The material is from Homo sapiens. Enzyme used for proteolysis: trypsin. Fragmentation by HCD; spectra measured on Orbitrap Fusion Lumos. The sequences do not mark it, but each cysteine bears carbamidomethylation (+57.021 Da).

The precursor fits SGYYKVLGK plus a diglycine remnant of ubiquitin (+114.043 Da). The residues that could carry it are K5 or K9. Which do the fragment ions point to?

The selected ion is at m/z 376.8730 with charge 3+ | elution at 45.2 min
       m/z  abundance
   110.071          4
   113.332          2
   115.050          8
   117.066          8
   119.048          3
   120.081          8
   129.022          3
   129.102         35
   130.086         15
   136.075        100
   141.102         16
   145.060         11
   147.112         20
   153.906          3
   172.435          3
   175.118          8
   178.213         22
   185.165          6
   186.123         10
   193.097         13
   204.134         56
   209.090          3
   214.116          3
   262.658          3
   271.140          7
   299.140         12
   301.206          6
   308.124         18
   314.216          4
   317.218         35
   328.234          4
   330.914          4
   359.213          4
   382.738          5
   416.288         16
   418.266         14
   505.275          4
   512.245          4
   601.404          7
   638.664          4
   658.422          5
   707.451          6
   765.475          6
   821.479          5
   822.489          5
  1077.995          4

K5 is the modified position, so the peptide reads SGYYK(+114.04)VLGK. The signal assigned to y1 at 147.112, y2 at 204.134 and y3 at 317.218 is compatible with K5 and not with K9.

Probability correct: 99%
Peak labels: a2 (117.066) | y1-18 (129.102) | y1-17 (130.086) | Y immonium (136.075) | b2 (145.060) | y1 (147.112) | y2-18 (186.123) | y2 (204.134) | b3 (308.124) | y3 (317.218) | y4 (416.288) | internal-YK(+114.04)V (505.275) | y5 (658.422) | y6 (821.479) | y6 iso1 (822.489)